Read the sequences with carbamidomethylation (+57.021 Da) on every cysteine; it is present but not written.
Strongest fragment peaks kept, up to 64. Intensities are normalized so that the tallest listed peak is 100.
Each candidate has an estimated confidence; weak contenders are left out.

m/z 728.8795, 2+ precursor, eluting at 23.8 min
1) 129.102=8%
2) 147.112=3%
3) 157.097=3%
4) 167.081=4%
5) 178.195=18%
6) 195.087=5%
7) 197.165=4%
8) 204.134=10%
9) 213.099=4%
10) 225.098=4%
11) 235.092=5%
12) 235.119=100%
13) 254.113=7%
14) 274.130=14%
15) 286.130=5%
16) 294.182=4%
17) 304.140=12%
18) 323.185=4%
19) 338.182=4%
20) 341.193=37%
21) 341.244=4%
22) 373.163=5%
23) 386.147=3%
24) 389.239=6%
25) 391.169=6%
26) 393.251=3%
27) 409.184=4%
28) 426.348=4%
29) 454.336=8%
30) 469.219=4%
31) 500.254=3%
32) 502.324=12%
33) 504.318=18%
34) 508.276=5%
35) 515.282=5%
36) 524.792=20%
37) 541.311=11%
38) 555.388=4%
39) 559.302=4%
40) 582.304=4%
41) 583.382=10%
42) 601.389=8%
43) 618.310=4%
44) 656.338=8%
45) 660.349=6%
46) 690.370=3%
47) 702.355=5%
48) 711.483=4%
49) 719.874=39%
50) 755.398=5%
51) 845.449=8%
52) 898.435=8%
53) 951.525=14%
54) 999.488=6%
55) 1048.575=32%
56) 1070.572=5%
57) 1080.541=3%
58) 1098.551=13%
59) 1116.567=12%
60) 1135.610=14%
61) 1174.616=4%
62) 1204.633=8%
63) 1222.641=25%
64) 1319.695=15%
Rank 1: HPSSPPVVDTVHGK, very high, 99%
Modified residues: none
Formula: C64H101N19O20
Precursor mass error: -1.8 ppm
Explained intensity: 70%
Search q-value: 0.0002
Cleavage: one end was not made by the enzyme
Order taken from the database: P6-V7, T10-V11
Ions assigned:
147.112 → y1
204.134 → y2
341.193 → y3
541.311 → y5
656.338 → y6
755.398 → y7
951.525 → y9
1048.575 → y10
524.792 → y10²⁺
1135.610 → y11
1222.641 → y12
1319.695 → y13
660.349 → y13²⁺
235.119 → b2
409.184 → b4
702.355 → b7
1116.567 → b11
129.102 → y1-H2O
323.185 → y3-H2O
559.302 → y11-H2O²⁺
1204.633 → y12-H2O
304.140 → b3-H2O
391.169 → b4-H2O
898.435 → b9-H2O
999.488 → b10-H2O
1098.551 → b11-H2O
618.310 → b12-H2O²⁺
719.874 → p-H2O²⁺
195.087 → int(HG)
294.182 → int(PPV)
338.182 → int(TVH)
393.251 → int(PPVV)
508.276 → int(PPVVD)

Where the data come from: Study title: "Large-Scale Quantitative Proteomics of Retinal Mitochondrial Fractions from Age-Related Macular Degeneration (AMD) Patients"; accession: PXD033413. Source species: Homo sapiens. Recorded for this sample: material: retinal pigment epithelium, organelle-enriched fraction; clinical group: no AMD (Minnesota Grading System stage 1). Proteins were cut into peptides with trypsin. Tandem mass spectra were obtained on Orbitrap Fusion Lumos.